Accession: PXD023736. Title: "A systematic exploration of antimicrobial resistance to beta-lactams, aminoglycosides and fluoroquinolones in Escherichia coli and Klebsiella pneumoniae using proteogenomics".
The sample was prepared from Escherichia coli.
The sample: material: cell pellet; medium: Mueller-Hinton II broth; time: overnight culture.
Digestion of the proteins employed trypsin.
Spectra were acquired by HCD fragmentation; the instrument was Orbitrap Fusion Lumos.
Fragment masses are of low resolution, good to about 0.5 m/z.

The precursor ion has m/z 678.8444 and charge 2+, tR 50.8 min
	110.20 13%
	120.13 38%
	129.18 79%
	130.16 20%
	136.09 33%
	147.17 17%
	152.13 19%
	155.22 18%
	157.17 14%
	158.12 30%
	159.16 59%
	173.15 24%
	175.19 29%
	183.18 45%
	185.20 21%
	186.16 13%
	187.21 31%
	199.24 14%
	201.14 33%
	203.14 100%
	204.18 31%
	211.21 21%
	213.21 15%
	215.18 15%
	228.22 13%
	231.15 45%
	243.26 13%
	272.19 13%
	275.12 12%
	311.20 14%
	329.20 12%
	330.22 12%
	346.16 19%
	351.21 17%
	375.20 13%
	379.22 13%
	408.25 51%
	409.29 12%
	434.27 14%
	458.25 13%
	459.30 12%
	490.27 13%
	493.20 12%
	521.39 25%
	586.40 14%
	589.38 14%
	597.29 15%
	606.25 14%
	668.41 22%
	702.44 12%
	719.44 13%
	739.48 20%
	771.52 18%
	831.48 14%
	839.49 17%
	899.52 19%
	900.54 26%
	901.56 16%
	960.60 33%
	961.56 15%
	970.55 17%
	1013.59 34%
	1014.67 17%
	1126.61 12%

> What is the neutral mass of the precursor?
1355.674 Da, where the mass equals 2 times (m/z − 1.00728).

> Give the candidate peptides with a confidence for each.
{"MVINC[Carbamidomethyl]AFIGFGK": "99%"}

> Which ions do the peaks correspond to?
120.13 is Imm-F; 129.18 is y1-H2O; 147.17 is y1; 203.14 is a2; 213.21 is b2-H2O; 231.15 is b2; 351.21 is y3; 408.25 is y4; 409.29 is y4 isotope; 458.25 is b4; 521.39 is y5; 668.41 is y6; 739.48 is y7; 899.52 is y8; 1013.59 is y9; 1014.67 is y9 isotope; 1126.61 is y10

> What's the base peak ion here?
The peak at m/z 203.14 comes from a2, that is, the first 2 residues (MV), charge 1+, minus CO.

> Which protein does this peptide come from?
Uncharacterized oxidoreductase YhhX (yhhX, P46853), residues 1 to 12.